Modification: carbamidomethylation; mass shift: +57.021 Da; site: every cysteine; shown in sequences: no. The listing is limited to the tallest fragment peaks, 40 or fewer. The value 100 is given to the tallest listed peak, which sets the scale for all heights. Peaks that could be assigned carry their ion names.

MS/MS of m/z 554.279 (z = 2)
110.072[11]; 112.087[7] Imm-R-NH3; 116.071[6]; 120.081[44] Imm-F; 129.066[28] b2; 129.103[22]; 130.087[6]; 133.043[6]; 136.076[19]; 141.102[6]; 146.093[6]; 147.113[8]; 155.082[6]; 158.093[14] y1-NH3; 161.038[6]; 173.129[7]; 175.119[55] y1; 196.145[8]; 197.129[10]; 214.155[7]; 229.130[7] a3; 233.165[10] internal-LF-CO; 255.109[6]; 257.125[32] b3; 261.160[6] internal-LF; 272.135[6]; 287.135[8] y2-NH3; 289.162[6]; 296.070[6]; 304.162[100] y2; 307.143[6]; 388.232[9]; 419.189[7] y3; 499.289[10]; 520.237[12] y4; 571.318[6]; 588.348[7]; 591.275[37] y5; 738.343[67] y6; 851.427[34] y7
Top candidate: GAQLFATDER
Posterior probability: 0.99
Other possibilities: none in contention
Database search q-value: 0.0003; Source protein: tRNA N6-adenosine threonylcarbamoyltransferase (Osgep, Q8BWU5); Position in protein: 281-290; Protein's organism: Mus musculus; Observed mass: 1106.543 Da; Residues the ladder does not order: G1-A2

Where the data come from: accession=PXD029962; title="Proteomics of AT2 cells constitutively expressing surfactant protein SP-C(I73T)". The sample is from Mus musculus. Recorded for this sample: strain: C57BL/6J; material: isolated lung alveolar type 2 cells; genotype: Sftpc I73T knock-in (I73T/CreERT). For digestion, trypsin was used. These are HCD spectra acquired on Q Exactive HF.